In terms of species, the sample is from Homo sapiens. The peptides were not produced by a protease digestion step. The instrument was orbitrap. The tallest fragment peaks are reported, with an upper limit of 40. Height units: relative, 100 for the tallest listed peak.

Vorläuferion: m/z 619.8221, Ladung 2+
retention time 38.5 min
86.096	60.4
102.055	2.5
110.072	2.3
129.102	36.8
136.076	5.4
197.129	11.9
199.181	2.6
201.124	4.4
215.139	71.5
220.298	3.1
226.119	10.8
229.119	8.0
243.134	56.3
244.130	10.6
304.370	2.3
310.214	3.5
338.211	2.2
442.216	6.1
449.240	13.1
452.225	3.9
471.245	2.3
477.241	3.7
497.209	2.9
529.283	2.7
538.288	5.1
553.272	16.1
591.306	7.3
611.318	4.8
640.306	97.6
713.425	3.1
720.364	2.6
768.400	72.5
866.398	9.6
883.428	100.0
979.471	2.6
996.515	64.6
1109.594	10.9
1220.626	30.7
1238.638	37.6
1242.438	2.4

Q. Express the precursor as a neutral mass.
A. The m/z less the proton mass (1.00728), all multiplied by 2, is 1237.630 Da.

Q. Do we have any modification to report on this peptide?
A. No, none.

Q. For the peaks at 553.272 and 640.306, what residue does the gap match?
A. With a residue mass of 87.032, serine (S) matches the gap of 87.034.

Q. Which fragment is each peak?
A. 86.096 [imm. L/I], 102.055 [a1], 136.076 [imm. Y], 201.124 [internal ID-CO], 215.139 [a2], 229.119 [internal ID], 243.134 [b2], 244.130 [internal DK], 338.211 [b3-H2O], 442.216 [y7^2+], 452.225 [y3], 471.245 [b4], 529.283 [b9^2+], 553.272 [y4], 640.306 [y5], 768.400 [y6], 866.398 [y7-NH3], 883.428 [y7], 996.515 [y8], 1109.594 [y9], 1238.638 [p]

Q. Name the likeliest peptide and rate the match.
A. ELIDKSTNRY
Confidence: 99%
Runners-up: none in contention

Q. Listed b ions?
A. b2, b4 and b9.

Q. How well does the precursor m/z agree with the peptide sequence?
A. By calculation the m/z is 619.8224, which means an error of -0.5 ppm.

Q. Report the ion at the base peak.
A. The identity of the m/z 883.428 peak is y7: the last 7 residues (DKSTNRY), charge 1+.

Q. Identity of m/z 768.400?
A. m/z 768.400 = y6; the last 6 residues (KSTNRY), charge 1+.